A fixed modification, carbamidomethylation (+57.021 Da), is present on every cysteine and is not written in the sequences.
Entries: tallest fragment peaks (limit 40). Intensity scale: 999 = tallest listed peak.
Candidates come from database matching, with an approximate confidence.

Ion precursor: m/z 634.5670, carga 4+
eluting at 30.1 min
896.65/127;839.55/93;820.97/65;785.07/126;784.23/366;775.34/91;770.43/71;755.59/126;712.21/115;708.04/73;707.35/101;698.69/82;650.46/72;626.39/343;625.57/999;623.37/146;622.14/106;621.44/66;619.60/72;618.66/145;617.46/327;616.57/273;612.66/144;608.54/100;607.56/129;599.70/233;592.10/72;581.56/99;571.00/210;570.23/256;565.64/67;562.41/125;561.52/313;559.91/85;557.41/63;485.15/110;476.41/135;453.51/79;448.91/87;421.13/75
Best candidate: KTHSAASGTQGSSVNPEPLHSSLDK 90%
Modified residues: none
Formula: C105H171N33O40
Intensity explained: 25%
Bonds covered: 8 of 24
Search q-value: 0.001
Protein match: Hamartin (Tsc1, Q9EP53)
Protein positions: 515-539
Measured neutral mass: 2534.239 Da
Annotation: 896.65 y8 | 448.91 y8^2+ | 712.21 y13^2+ | 755.59 y14^2+ | 784.23 y15^2+ | 421.13 b9^2+ | 485.15 b10^2+ | 557.41 b12^2+ | 650.46 b14^2+ | 707.35 b15^2+ | 617.46 b19^3+

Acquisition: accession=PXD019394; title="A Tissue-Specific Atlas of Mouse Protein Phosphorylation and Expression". The sample material stems from Mus musculus. The sample: run type: fraction series; material: brain; extract: whole proteome, in-gel tryptic digest; fraction: 4. Digestion of the proteins employed trypsin. Fragmentation: CID; instrument: LTQ Orbitrap. The fragment scans are low resolution (about ±0.5 m/z).